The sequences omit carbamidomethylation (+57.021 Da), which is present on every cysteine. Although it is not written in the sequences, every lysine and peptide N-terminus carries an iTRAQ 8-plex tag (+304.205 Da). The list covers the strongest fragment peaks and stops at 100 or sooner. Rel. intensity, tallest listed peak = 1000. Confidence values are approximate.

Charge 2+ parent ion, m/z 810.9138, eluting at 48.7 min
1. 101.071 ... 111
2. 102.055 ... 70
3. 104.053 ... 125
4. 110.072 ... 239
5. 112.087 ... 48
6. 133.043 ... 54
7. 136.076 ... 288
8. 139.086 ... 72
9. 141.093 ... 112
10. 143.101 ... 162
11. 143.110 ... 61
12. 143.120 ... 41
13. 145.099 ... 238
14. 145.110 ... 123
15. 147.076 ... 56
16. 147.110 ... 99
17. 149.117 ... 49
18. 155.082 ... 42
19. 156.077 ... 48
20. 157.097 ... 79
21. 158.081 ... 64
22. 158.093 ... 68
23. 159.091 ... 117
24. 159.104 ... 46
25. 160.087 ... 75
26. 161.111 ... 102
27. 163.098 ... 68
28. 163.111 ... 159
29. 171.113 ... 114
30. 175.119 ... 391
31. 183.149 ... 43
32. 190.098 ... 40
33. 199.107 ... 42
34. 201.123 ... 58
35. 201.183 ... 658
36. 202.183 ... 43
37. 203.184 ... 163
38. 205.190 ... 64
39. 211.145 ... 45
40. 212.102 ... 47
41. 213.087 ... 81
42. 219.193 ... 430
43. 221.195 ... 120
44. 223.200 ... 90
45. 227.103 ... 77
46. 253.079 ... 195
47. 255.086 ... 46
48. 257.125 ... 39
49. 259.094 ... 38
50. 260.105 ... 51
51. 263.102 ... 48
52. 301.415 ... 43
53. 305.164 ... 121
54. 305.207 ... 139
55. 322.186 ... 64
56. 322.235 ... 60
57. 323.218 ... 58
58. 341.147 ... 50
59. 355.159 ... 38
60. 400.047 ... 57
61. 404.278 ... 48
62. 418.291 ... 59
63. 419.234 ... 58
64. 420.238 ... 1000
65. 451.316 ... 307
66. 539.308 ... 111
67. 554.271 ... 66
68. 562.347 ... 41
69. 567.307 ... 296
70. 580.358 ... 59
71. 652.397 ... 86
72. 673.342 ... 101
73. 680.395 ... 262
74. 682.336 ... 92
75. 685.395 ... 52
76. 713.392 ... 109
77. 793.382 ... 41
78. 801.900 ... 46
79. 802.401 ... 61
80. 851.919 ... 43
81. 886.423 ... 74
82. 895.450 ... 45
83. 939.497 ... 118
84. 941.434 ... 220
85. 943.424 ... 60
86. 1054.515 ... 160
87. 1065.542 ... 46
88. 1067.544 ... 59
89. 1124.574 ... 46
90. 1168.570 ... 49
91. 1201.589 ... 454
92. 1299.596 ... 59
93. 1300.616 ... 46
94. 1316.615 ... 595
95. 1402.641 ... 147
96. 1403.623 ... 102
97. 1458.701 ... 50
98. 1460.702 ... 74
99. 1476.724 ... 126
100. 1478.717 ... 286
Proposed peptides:
1) DFIMQQTMFR	very high, 99%
Elemental formula: C65[13C]7H113N18[15N]O19S2
Error: +1.5 ppm
Explained intensity: 33%
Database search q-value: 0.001
Source protein: Lactoylglutathione lyase (C7M84_005519, A0A423THJ4)
Organism: Penaeus vannamei
Precursor neutral mass: 1619.813 Da
Peak labels:
101.071: imm(Q)
104.053: imm(M)
112.087: imm(R-NH3)
158.093: y1-NH3
175.119: y1
305.164: y2-NH3
322.186: y2
420.238: b1
539.308: a2
554.271: y4
567.307: b2
652.397: a3
680.395: b3
682.336: y5
801.900: precursor-H2O++
802.401: precursor-NH3++
939.497: b5
941.434: y7
1054.515: y8
1067.544: b6
1201.589: y9

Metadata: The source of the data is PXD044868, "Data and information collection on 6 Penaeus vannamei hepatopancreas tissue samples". The sample material stems from Penaeus vannamei. Experimental condition: material: hepatopancreas; treatment: white spot syndrome virus infection; time: 12 h post infection. The protease here was trypsin. Data acquired on Q Exactive HF.